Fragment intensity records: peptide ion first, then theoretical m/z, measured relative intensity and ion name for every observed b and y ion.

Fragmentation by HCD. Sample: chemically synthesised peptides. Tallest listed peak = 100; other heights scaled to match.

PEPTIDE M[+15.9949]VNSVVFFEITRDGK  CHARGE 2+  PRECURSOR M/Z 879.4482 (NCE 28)
[147.113,11] (y1)
[204.134,23] (y2)
[247.111,49] (b2)
[319.161,8] (y3)
[361.154,29] (b3)
[448.186,14] (b4)
[475.262,9] (y4)
[547.254,21] (b5)
[576.310,20] (y5)
[646.323,20] (b6)
[689.394,16] (y6)
[756.396,28] (y13²⁺)
[818.437,21] (y7)
[965.505,42] (y8)
[1112.573,82] (y9)
[1211.642,100] (y10)
[1310.710,21] (y11)
[1397.742,21] (y12)
[1511.785,29] (y13)
[1554.762,7] (b13)

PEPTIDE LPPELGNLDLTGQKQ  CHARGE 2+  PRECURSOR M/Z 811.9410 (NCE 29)
[147.076,6] (y1)
[211.144,20] (b2)
[275.171,9] (y2)
[308.197,1] (b3)
[403.230,1] (y3)
[437.239,7] (b4)
[460.251,5] (y4)
[550.324,5] (b5)
[561.299,5] (y5)
[607.345,2] (b6)
[658.346,1] (y12²⁺)
[674.383,6] (y6)
[706.873,16] (y13²⁺)
[721.388,3] (b7)
[755.399,100] (y14²⁺)
[789.410,5] (y7)
[834.472,1] (b8)
[902.494,2] (y8)
[949.499,3] (b9)
[1016.537,2] (y9)
[1062.583,2] (b10)
[1073.559,10] (y10)
[1163.631,1] (b11)
[1186.643,6] (y11)
[1220.652,1] (b12)
[1315.685,2] (y12)
[1348.711,2] (b13)
[1412.738,43] (y13)
[1476.806,1] (b14)
[1509.791,1] (y14)

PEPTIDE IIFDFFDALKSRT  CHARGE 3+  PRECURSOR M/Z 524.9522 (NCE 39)
[227.175,32] (b2)
[246.150,1] (y4²⁺)
[276.167,6] (y2)
[302.692,3] (y5²⁺)
[338.211,10] (y6²⁺)
[363.199,39] (y3)
[395.725,14] (y7²⁺)
[469.259,31] (y8²⁺)
[491.294,54] (y4)
[542.793,36] (y9²⁺)
[600.306,21] (y10²⁺)
[604.378,42] (y5)
[673.841,16] (y11²⁺)
[675.415,85] (y6)
[730.383,1] (y12²⁺)
[790.442,100] (y7)
[937.510,63] (y8)
[1084.579,27] (y9)
[1199.605,20] (y10)
[1346.674,2] (y11)

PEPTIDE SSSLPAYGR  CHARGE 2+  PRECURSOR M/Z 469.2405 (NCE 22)
[175.071,8] (b2)
[175.119,1] (y1)
[232.140,1] (y2)
[262.103,12] (b3)
[282.150,19] (y5²⁺)
[338.692,3] (y6²⁺)
[375.187,7] (b4)
[382.208,1] (y7²⁺)
[395.204,1] (y3)
[425.725,1] (y8²⁺)
[466.241,3] (y4)
[472.240,1] (b5)
[543.277,1] (b6)
[563.294,100] (y5)
[676.378,5] (y6)
[706.341,1] (b7)
[763.410,14] (y7)
[850.442,1] (y8)

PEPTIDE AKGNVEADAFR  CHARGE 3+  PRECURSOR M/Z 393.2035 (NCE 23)
[175.119,7] (y1)
[197.116,2] (y3²⁺)
[200.139,5] (b2)
[235.640,2] (b5²⁺)
[254.629,5] (y4²⁺)
[257.161,1] (b3)
[290.148,7] (y5²⁺)
[300.161,14] (b6²⁺)
[322.187,18] (y2)
[335.680,2] (b7²⁺)
[371.204,17] (b4)
[393.224,69] (y3)
[470.272,46] (b5)
[508.251,57] (y4)
[553.783,1] (y10²⁺)
[579.289,100] (y5)
[599.315,20] (b6)
[670.352,3] (b7)
[708.331,10] (y6)
[785.379,3] (b8)

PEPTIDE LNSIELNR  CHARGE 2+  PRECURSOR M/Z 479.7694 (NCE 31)
[175.119,15] (y1)
[228.134,36] (b2)
[289.162,8] (y2)
[315.166,16] (b3)
[322.690,1] (y5²⁺)
[402.246,25] (y3)
[423.227,1] (y7²⁺)
[531.289,82] (y4)
[557.293,2] (b5)
[644.373,25] (y5)
[731.405,100] (y6)
[845.448,31] (y7)

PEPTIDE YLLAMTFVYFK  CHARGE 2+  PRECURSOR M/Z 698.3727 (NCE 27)
[147.113,5] (y1)
[277.155,74] (b2)
[294.181,6] (y2)
[390.239,19] (b3)
[457.245,15] (y3)
[461.276,7] (b4)
[556.313,5] (y4)
[560.299,1] (y9²⁺)
[592.316,1] (b5)
[703.381,9] (y5)
[804.429,27] (y6)
[935.470,40] (y7)
[1006.507,67] (y8)
[1119.591,100] (y9)
[1232.675,8] (y10)

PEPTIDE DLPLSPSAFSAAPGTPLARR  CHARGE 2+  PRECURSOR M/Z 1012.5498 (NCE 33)
[175.119,12] (y1)
[229.118,4] (b2)
[326.171,11] (b3)
[402.257,1] (y3)
[439.255,3] (b4)
[505.299,1] (y10²⁺)
[526.287,3] (b5)
[548.815,1] (y11²⁺)
[612.394,3] (y5)
[622.349,2] (y12²⁺)
[657.867,3] (y13²⁺)
[701.383,1] (y14²⁺)
[713.442,1] (y6)
[749.910,20] (y15²⁺)
[770.463,1] (y7)
[781.409,1] (b8)
[793.426,10] (y16²⁺)
[849.968,2] (y17²⁺)
[867.516,7] (y8)
[898.494,43] (y18²⁺)
[928.477,1] (b9)
[938.553,2] (y9)
[955.036,100] (y19²⁺)
[1009.590,1] (y10)
[1096.622,2] (y11)
[1157.584,1] (b12)
[1243.691,2] (y12)
[1498.812,2] (y15)

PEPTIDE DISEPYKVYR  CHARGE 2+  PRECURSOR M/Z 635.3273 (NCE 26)
[175.119,5] (y1)
[229.118,26] (b2)
[316.150,13] (b3)
[338.182,5] (y2)
[413.235,33] (y6²⁺)
[437.251,5] (y3)
[445.193,4] (b4)
[477.756,7] (y7²⁺)
[521.272,63] (y8²⁺)
[565.346,5] (y4)
[577.814,26] (y9²⁺)
[728.409,4] (y5)
[825.462,100] (y6)
[932.472,3] (b8)
[954.504,13] (y7)
[1041.536,59] (y8)
[1095.536,4] (b9)

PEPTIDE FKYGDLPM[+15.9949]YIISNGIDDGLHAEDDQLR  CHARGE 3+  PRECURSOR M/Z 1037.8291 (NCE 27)
[175.119,28] (y1)
[276.171,50] (b2)
[288.203,5] (y2)
[416.262,30] (y3)
[439.234,24] (b3)
[492.231,50] (y8²⁺)
[531.289,24] (y4)
[548.773,6] (y9²⁺)
[577.283,62] (y10²⁺)
[611.282,35] (b5)
[634.797,33] (y11²⁺)
[646.315,18] (y5)
[692.310,8] (y12²⁺)
[724.366,70] (b6)
[775.358,21] (y6)
[777.363,17] (y14²⁺)
[808.395,6] (b14²⁺)
[834.385,11] (y15²⁺)
[846.395,54] (y7)
[877.901,32] (y16²⁺)
[934.443,39] (y17²⁺)
[968.455,7] (b8)
[983.454,45] (y8)
[990.985,12] (y18²⁺)
[1096.538,8] (y9)
[1131.518,11] (b9)
[1133.546,13] (b20²⁺)
[1153.560,31] (y10)
[1194.560,100] (y21²⁺)
[1244.602,17] (b10)
[1251.103,23] (y22²⁺)
[1268.587,18] (y11)
[1337.127,20] (y24²⁺)
[1348.613,9] (b24²⁺)
[1357.686,11] (b11)
[1383.614,22] (y12)
[1418.658,34] (y25²⁺)

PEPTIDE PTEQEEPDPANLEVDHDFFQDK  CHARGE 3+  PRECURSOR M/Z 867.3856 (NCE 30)
[147.113,15] (y1)
[199.108,32] (b2)
[262.140,26] (y2)
[328.150,24] (b3)
[390.198,11] (y3)
[456.209,31] (b4)
[468.714,10] (y7²⁺)
[526.228,3] (y8²⁺)
[537.267,19] (y4)
[575.762,8] (y9²⁺)
[585.251,29] (b5)
[640.283,6] (y10²⁺)
[684.335,26] (y5)
[696.825,6] (y11²⁺)
[714.294,50] (b6)
[753.847,9] (y12²⁺)
[789.365,4] (y13²⁺)
[799.362,18] (y6)
[811.347,3] (b7)
[837.892,100] (y14²⁺)
[895.405,9] (y15²⁺)
[901.397,3] (b16²⁺)
[926.374,43] (b8)
[936.421,36] (y7)
[943.931,70] (y16²⁺)
[1008.453,5] (y17²⁺)
[1051.448,27] (y8)
[1072.974,3] (y18²⁺)
[1094.464,8] (b10)
[1137.003,4] (y19²⁺)
[1150.516,27] (y9)
[1201.525,8] (y20²⁺)
[1208.507,6] (b11)
[1252.048,4] (y21²⁺)
[1279.559,30] (y10)
[1392.643,12] (y11)
[1506.686,12] (y12)
[1674.776,6] (y14)
[1886.856,5] (y16)